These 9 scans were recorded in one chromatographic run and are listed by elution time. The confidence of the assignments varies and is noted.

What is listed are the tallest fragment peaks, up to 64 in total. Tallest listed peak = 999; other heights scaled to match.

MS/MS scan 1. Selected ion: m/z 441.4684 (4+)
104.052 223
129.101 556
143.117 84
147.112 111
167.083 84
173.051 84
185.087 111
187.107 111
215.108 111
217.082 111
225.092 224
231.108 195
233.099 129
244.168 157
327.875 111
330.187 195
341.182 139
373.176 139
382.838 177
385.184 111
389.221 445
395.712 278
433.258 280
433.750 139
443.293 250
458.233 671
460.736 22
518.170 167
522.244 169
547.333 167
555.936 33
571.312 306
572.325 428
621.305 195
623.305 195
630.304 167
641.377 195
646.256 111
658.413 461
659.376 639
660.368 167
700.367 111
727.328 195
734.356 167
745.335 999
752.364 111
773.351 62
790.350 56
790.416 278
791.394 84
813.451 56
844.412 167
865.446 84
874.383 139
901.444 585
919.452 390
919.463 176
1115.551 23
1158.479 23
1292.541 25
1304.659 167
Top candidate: VKTEGDDVEMSEAKPK
Est. probability: 99%
Fragment ions: 147.112 = y1 +K | 244.168 = y2 +P | 443.293 = y4 +AK | 659.376 = y6 +SE | 330.187 = y6 2+ | 790.416 = y7 +M | 395.712 = y7 2+ | 919.452 = y8 +E | 630.304 = b6 | 745.335 = b7 +D | 373.176 = b7 2+ | 844.412 = b8 +V | 129.101 = y1-H2O | 901.444 = y8-H2O | 1115.551 = y10-H2O | 727.328 = b7-H2O | 104.052 = Imm-M

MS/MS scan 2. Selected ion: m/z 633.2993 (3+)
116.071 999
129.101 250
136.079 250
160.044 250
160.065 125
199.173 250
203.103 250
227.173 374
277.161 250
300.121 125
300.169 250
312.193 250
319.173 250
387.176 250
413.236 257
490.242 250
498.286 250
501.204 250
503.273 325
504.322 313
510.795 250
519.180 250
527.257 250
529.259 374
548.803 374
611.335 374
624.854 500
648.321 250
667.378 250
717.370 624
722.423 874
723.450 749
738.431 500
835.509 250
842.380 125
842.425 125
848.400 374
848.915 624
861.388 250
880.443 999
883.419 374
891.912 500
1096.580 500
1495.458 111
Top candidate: ILESC[Carbamidomethyl]KDKVDAAYSDSP
Est. probability: 90%
Fragment ions: 116.071 = y1 +P | 203.103 = y2 +S | 648.321 = y12 2+ | 227.173 = b2 +IL | 848.400 = b15 2+ | 891.912 = b16 2+ +S | 300.121 = y3-H2O

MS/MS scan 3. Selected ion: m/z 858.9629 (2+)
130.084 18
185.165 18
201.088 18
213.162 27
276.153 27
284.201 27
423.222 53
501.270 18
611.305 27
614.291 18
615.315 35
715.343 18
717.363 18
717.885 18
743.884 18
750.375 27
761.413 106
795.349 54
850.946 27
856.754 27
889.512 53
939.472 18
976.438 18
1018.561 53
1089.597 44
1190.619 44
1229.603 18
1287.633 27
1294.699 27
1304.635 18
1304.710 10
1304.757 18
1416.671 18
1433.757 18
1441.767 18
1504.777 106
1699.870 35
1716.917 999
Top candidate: LVAENTAEKPQIFEK
Est. probability: 99%
Fragment ions: 276.153 = y2 +EK | 423.222 = y3 +F | 761.413 = y6 +PQI | 889.512 = y7 +K | 1018.561 = y8 +E | 1089.597 = y9 +A | 1190.619 = y10 +T | 1304.710 = y11 +N | 717.363 = y12 2+ +E | 1504.777 = y13 +A | 213.162 = b2 +LV | 284.201 = b3 +A | 1294.699 = b12 | 1441.767 = b13 +F | 130.084 = y1-NH3 | 501.270 = y8-NH3 2+ | 1287.633 = y11-NH3 | 743.884 = y13-H2O 2+ | 611.305 = b6-NH3 | 939.472 = b9-NH3 | 185.165 = a2 | 1716.917 = precursor | 615.315 = PQIFE internal

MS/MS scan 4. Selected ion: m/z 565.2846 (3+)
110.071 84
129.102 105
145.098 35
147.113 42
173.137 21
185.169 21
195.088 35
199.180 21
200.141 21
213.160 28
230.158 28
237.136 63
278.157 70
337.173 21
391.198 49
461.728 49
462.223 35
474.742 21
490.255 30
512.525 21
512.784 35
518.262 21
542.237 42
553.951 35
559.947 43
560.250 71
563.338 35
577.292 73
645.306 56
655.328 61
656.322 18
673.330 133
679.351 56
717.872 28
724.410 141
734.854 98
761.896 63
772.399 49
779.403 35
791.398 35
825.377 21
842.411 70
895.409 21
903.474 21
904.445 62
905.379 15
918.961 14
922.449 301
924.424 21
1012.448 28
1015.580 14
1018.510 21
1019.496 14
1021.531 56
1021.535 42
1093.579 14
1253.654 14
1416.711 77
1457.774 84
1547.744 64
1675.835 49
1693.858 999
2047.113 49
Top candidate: HGTYTIVPFRDEMK
Est. probability: 99%
Fragment ions: 147.113 = y1 +K | 278.157 = y2 +M | 825.377 = y6 | 922.449 = y7 +P | 461.728 = y7 2+ | 1021.531 = y8 +V | 195.088 = b2 +HG | 560.250 = b5 +TYT | 673.330 = b6 +I | 337.173 = b6 2+ | 772.399 = b7 +V | 1416.711 = b12 | 1547.744 = b13 +M | 129.102 = y1-H2O | 904.445 = y7-H2O | 542.237 = b5-H2O | 655.328 = b6-H2O | 645.306 = PFRDE internal | 110.071 = Imm-H

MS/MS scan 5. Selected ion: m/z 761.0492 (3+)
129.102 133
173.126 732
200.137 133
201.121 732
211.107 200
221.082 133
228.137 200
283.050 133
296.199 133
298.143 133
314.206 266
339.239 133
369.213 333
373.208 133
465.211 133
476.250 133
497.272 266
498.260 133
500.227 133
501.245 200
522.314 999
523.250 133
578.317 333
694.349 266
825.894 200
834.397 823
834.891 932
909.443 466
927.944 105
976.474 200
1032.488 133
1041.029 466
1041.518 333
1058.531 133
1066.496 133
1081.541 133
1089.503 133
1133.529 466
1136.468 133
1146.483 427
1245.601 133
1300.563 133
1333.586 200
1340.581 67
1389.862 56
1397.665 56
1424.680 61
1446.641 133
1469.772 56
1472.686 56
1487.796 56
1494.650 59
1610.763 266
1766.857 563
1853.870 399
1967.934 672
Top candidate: SILNSVGSVGAYSHSQGDPHIR
Est. probability: 90%
Fragment ions: 522.314 = y4 | 909.443 = y8 | 1133.529 = y10 +SH | 1424.680 = y13 +GAY | 1610.763 = y15 +SV | 834.397 = y16 2+ +G | 1766.857 = y17 +V | 1853.870 = y18 +S | 1967.934 = y19 +N | 1041.029 = y20 2+ +L | 201.121 = b2 +SI | 314.206 = b3 +L | 825.894 = y16-NH3 2+ | 1032.488 = y20-NH3 2+ | 296.199 = b3-H2O | 497.272 = b5-H2O | 498.260 = b5-NH3 | 173.126 = a2 | 834.891 = y16 2+ 13C

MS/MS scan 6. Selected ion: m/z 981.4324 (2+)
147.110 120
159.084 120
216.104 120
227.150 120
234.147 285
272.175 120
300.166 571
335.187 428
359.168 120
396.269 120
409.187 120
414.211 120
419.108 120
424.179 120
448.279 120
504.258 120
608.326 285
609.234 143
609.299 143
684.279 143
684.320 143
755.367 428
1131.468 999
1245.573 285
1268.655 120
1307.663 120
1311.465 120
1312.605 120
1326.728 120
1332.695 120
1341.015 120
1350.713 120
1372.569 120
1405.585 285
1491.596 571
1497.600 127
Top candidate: WLNGSC[Carbamidomethyl]LSC[Carbamidomethyl]EFC[Carbamidomethyl]ITSK
Est. probability: 99%
Fragment ions: 147.110 = y1 +K | 234.147 = y2 +S | 335.187 = y3 +T | 448.279 = y4 +I | 755.367 = y6 +FC[Carbamidomethyl] | 1131.468 = y9 +SC[Carbamidomethyl]E | 1491.596 = y12 +SC[Carbamidomethyl]L | 300.166 = b2 +WL | 414.211 = b3 +N | 272.175 = a2

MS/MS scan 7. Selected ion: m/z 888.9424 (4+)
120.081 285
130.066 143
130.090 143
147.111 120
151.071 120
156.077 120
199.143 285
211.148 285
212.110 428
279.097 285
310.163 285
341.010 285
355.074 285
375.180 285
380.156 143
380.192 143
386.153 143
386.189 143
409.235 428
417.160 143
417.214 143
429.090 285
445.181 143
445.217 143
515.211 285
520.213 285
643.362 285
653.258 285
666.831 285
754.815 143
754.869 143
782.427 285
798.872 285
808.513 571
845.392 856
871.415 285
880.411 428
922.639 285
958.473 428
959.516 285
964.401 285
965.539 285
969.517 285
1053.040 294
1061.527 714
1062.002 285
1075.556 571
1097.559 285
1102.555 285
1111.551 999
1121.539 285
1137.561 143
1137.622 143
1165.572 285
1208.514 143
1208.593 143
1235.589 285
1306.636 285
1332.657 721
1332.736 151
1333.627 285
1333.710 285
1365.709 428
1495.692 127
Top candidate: KPHQFVITLGDDNGHDLSFVPNYLSAYDVYK
Est. probability: 60%
Fragment ions: 147.111 = y1 +K | 409.235 = y3 +VY | 845.392 = y7 | 958.473 = y8 +L | 1121.539 = y9 +Y | 1235.589 = y10 +N | 1332.657 = y11 +P | 666.831 = y11 2+ | 1061.527 = b19 2+ | 1333.710 = b12-H2O | 1102.555 = b20-NH3 2+ | 120.081 = Imm-F

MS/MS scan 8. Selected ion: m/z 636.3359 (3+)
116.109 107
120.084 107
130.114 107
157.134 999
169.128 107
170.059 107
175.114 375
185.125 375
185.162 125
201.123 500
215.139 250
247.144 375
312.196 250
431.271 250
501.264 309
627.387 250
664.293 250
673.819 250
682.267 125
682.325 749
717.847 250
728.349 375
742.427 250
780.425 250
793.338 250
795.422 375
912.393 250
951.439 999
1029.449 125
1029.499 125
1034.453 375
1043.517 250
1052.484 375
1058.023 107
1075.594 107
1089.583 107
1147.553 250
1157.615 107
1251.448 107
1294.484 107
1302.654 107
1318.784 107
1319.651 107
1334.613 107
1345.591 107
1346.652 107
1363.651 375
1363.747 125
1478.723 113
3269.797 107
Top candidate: AIVFLPTITGTEYYYR
Est. probability: 90%
Fragment ions: 793.338 = y5 | 951.439 = y7 +GT | 1052.484 = y8 +T | 1363.651 = y11 +PTI | 682.325 = y11 2+ | 185.125 = b2 +AI | 431.271 = b4 +VF | 1034.453 = y8-H2O | 1147.553 = y9-H2O | 1346.652 = y11-NH3 | 673.819 = y11-NH3 2+ | 157.134 = a2 | 215.139 = TI internal | 247.144 = VF internal

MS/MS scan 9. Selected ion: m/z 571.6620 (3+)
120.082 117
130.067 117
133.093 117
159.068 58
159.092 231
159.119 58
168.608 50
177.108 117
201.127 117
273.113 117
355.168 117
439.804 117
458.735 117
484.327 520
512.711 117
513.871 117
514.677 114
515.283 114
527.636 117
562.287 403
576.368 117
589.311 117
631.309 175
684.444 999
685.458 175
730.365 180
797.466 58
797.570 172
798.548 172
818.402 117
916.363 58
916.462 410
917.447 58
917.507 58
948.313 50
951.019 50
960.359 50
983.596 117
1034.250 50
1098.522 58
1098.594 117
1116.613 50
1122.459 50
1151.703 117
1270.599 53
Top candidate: VEAYVPAWLSLPVIR
Est. probability: 90%
Fragment ions: 484.327 = y4 | 684.444 = y6 +SL | 983.596 = y8 +WL | 1151.703 = y10 +PA | 562.287 = b5 | 916.462 = b8 +PAW | 201.127 = a2 | 159.092 = Imm-W

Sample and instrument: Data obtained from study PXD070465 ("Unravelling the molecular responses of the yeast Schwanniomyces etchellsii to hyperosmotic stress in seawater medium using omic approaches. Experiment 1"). Conditions of this sample: organism: Schwanniomyces etchellsii; strain: CECT 11406; material: yeast cells. Proteolysis was carried out with trypsin. Run on TripleTOF 6600+.